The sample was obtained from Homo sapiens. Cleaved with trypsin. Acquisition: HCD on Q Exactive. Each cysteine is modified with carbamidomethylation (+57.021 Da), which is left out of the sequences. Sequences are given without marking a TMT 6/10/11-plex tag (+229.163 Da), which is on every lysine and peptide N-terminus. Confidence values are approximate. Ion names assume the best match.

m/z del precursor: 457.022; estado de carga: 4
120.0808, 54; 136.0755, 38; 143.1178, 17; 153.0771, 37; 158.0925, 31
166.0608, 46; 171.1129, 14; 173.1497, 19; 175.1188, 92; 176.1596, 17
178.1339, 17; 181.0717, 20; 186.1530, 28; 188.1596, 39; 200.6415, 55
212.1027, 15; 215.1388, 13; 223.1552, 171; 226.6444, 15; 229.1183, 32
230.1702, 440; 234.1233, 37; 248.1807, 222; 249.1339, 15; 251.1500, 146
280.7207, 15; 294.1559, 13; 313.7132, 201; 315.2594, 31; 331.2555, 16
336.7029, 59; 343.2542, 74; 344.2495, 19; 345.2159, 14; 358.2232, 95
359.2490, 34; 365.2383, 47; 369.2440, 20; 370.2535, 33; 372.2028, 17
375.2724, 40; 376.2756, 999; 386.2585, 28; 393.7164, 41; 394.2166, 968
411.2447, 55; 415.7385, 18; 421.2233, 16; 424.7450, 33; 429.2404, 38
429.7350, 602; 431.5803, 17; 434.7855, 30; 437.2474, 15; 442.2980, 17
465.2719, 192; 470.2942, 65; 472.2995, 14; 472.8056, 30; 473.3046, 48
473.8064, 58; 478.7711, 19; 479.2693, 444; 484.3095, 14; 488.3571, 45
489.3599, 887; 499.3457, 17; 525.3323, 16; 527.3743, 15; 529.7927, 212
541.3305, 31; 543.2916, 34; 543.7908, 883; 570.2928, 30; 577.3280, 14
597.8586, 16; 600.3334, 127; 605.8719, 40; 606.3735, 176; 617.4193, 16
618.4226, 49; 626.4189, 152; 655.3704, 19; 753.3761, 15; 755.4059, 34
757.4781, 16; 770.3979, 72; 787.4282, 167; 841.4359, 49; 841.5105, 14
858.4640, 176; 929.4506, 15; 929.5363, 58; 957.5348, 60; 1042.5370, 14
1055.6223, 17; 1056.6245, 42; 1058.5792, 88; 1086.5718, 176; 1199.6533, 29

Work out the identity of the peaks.
- int AV-CO, 143.1178
- int AV, 171.1129
- int LH-CO, 223.1552
- int VE, 229.1183
- whole tag, 230.1702
- int LH, 251.1500
- y3²⁺, 313.7132
- b4²⁺, 336.7029
- y1-NH3, 359.2490
- y4²⁺, 370.2535
- y1, 376.2756
- b5²⁺, 394.2166
- b6-NH3²⁺, 421.2233
- b6²⁺, 429.7350
- b2-NH3, 470.2942
- b7²⁺, 479.2693
- y6²⁺, 484.3095
- y2, 489.3599
- b3-NH3, 541.3305
- b8²⁺, 543.7908
- b9²⁺, 600.3334
- y3, 626.4189
- b4-NH3, 655.3704
- b5-NH3, 770.3979
- b5, 787.4282
- b6-NH3, 841.4359
- b6, 858.4640
- a7, 929.5363
- b7, 957.5348
- a8, 1058.5792
- b8, 1086.5718
- b9, 1199.6533

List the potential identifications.
RTANDAVELHIK
How sure: 0.99
Alternatives: none

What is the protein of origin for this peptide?
Prostaglandin F2 receptor negative regulator (PTGFRN, Q9P2B2), residues 96 to 107.

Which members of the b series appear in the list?
b4, b5, b6, b7, b8 and b9.

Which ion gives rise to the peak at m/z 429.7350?
The peak at m/z 429.7350 is the ion b6²⁺, which here means the first 6 residues (RTANDA), charge 2+.

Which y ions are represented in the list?
y1, y2, y3, y4 and y6.